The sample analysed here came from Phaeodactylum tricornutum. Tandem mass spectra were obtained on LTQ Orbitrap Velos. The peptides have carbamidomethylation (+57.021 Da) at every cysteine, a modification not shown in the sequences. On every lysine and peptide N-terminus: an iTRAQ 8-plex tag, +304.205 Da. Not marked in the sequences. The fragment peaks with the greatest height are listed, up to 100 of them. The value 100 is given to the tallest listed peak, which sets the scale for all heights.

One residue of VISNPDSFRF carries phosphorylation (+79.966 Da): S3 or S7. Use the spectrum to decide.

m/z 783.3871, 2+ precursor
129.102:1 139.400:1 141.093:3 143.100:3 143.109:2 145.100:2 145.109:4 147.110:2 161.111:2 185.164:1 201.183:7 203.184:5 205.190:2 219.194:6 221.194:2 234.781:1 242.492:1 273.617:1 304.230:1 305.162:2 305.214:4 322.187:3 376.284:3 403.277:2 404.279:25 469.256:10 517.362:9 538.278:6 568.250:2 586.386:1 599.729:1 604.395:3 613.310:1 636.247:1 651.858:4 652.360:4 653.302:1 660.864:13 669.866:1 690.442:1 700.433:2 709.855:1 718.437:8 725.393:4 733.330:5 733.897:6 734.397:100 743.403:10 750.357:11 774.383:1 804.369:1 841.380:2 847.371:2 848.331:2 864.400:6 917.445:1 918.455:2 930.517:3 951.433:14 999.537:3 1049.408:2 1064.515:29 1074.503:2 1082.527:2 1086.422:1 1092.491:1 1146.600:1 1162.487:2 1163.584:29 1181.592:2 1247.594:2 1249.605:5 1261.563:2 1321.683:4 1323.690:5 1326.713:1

VISNPDS[Phospho]FRF, with S7 as the site. A modification at S7 accounts for b(3) at 604.395, b(4) at 718.437 and b(6) at 930.517, whereas one at S3 does not.

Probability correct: 99%
Fragment assignments: y(2) = 322.19, y(3) = 469.26, y(4) = 636.25, y(6) = 848.33, y(8) = 1049.41, y(9) = 1162.49, b(1) = 404.28, b(2) = 517.36, b(3) = 604.40, b(4) = 718.44, b(6) = 930.52, y(2)-NH3 = 305.16, y(4)-H3PO4 = 538.28, y(5)-H3PO4 = 653.30, y(6)-H3PO4 = 750.36, y(7)-H3PO4 = 864.40, y(8)-H3PO4 = 951.43, y(9)-H3PO4 = 1064.52, b(3)-H2O = 586.39, b(4)-H2O = 700.43, b(7)-H3PO4 = 999.54, b(8)-H3PO4 = 1146.60, b(9)-H3PO4(2+) = 651.86, a(1) = 376.28, a(4) = 690.44, precursor-H3PO4(2+) = 734.40, precursor-H2O(2+) = 774.38, intact tag = 305.21, b(9)-H3PO4(2+) 13C = 652.36